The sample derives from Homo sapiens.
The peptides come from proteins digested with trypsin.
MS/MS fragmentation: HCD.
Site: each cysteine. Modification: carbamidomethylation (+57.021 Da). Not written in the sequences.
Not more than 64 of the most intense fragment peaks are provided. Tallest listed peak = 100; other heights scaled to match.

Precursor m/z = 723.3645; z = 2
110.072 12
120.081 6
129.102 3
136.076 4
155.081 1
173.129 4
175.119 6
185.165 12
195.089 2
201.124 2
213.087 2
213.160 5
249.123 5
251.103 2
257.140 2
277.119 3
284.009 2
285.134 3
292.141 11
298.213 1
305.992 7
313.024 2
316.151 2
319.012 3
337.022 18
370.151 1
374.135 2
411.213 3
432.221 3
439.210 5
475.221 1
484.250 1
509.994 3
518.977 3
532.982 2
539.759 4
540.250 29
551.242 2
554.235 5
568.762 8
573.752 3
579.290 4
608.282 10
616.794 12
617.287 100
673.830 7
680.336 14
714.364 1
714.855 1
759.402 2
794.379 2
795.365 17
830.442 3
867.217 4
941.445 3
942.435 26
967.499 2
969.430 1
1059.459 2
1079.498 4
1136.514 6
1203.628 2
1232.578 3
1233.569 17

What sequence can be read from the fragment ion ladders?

At charge 2+, a precursor m/z of 723.3645 gives a neutral mass of 1444.714 Da.

y ions: C-terminus first, starting mass water plus a proton (19.018):
y1 175.119: +156.101 = R
y(n) 432.221: +257.102 = a mass that would fit A + W, or C(+57.02) + P, or E + Q
y(n) 579.290: +147.069 = F
y(n) 680.336: +101.046 = T
y(n) 795.365: +115.029 = maybe D
y(n) 942.435: +147.070 = F
y(n) 1079.498: +137.063 = H
y(n) 1136.514: +57.016 = G
y(n) 1233.569: +97.055 = P
Mass difference, last y ion to MH+: 212.15 = a mass that would fit L/I + V

Together the steps give [212.15]PGHF[115.029]TF[257.102]R, with each open stretch written as its mass.

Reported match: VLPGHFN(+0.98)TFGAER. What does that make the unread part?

VL weighs 212.152, for the gap of 212.15.
N(+0.98) weighs 115.027, for the gap of 115.029.
GAE weighs 257.101, for the gap of 257.102.
The peptide's calculated mass is 1444.710 Da.

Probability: 99%
Peak annotations:
mz,ion
617.287,y11 2+
540.250,y9 2+
942.435,y8
795.365,y7
1233.569,y11
680.336,y6
185.165,a2
110.072,immonium H
292.141,internal PGH
608.282,y11-H2O 2+
568.762,y10 2+
673.830,y12 2+
120.081,immonium F
1136.514,y10
175.119,y1
439.210,internal PGHF
554.235,internal PGHFN(+0.98)
213.160,b2
249.123,internal TF
579.290,y5
1079.498,y9
432.221,y4
285.134,internal HF
195.089,internal GH
257.140,internal HF-CO
155.081,internal PG
714.855,precursor-NH3 2+
714.364,precursor-H2O 2+